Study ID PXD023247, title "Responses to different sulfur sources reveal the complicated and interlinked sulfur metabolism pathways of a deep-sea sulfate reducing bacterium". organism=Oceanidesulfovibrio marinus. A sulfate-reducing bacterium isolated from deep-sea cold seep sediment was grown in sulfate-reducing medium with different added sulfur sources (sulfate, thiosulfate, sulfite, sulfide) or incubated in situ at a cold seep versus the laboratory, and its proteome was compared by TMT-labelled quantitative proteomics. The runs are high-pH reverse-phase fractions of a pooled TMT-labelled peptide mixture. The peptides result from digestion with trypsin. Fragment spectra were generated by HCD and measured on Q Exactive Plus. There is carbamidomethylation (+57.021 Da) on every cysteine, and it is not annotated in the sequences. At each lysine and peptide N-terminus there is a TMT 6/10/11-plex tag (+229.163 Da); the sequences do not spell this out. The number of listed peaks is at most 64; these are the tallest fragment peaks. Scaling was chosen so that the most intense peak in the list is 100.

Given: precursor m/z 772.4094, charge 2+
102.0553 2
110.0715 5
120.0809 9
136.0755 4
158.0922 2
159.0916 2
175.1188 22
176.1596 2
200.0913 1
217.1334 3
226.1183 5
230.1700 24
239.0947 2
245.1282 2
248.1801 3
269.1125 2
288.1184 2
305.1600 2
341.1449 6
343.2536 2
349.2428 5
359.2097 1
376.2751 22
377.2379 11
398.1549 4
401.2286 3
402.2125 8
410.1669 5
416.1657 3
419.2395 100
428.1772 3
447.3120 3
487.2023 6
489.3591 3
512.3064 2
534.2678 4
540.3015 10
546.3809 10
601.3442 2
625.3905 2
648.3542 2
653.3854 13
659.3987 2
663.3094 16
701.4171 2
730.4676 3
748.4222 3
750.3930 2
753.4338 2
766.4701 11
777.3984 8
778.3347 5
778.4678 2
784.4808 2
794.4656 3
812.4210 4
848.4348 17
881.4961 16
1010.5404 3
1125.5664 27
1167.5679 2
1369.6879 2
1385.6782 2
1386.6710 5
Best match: FYLLN[Deamidated]EDPFR (strong, 90%)
Modifications: deamidation on N5
Theoretical neutral mass: 1542.7921 Da
Mass error: +7.8 ppm
Matched intensity: 67%
Cleavages seen: 8 of 9
Measured neutral mass: 1542.804 Da
Explained peaks:
y3	419.2395
b7	1125.5664
whole tag	230.1700
y1	175.1188
b5	881.4961
y5	663.3094
b3	653.3854
b4	766.4701
b1	377.2379
b2	540.3015
imm F	120.0809
y3-NH3	402.2125
y6	778.3347
a1	349.2428
y4	534.2678
imm Y	136.0755
b6	1010.5404
y3-H2O	401.2286
int PF-CO	217.1334
a2	512.3064
y9	1167.5679
int PF	245.1282
y2-NH3	305.1600
imm E	102.0553
y1-NH3	158.0922
a3	625.3905
b9	1369.6879